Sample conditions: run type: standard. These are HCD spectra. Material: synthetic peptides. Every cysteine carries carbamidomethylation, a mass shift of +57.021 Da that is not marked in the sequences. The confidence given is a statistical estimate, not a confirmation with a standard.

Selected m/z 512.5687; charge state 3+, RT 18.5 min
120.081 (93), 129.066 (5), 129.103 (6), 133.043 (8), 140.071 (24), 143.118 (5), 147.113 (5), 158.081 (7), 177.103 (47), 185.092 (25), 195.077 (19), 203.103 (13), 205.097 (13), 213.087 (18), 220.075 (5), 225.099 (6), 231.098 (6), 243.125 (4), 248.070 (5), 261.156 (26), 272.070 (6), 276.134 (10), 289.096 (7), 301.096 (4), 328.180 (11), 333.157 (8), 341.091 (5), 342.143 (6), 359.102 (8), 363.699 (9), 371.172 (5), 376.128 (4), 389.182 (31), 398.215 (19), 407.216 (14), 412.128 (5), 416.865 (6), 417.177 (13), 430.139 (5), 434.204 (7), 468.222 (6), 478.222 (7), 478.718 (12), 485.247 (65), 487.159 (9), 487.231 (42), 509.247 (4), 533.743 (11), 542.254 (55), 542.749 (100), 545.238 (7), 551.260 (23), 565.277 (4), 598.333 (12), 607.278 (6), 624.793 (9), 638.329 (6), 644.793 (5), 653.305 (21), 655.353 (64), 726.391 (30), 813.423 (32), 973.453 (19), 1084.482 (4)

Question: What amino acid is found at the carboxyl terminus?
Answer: Lysine (K).

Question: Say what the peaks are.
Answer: y_1 +K 147.113, y_2 +N 261.156, y_3 +H 398.215, y_4 +S 485.247, y_4(2+) 243.125, y_5 +I 598.333, y_6 +G 655.353, y_6(2+) 328.180, y_7 +A 726.391, y_7(2+) 363.699, y_8 +S 813.423, y_8(2+) 407.216, y_9 +C 973.453, y_9(2+) 487.231, y_10(2+) +Q 551.260, y_11(2+) +F 624.793, y_11(3+) 416.865, y_12(2+) +G 653.305, b_2 +ET 231.098, y_1-H2O 129.103, y_4-NH3 468.222, y_6-NH3 638.329, y_9-H2O(2+) 478.222, y_9-NH3(2+) 478.718, y_10-NH3 1084.482, y_10-H2O(2+) 542.254, y_10-NH3(2+) 542.749, y_12-NH3(2+) 644.793, b_2-H2O 213.087, b_4-H2O 417.177, b_5-H2O 545.238, a_2 203.103, int AG 129.066, int GF-CO 177.103, int GF 205.097, int CS-CO 220.075, int SH 225.099, int CS 248.070, int FQ 276.134, int QC 289.096, int GFQ 333.157, int QCS 376.128, int TGFQ 434.204, F immonium 120.081, C(cam) immonium 133.043

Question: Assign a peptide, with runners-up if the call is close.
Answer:
- ETGFQCSAGISHNK (confidence 0.99)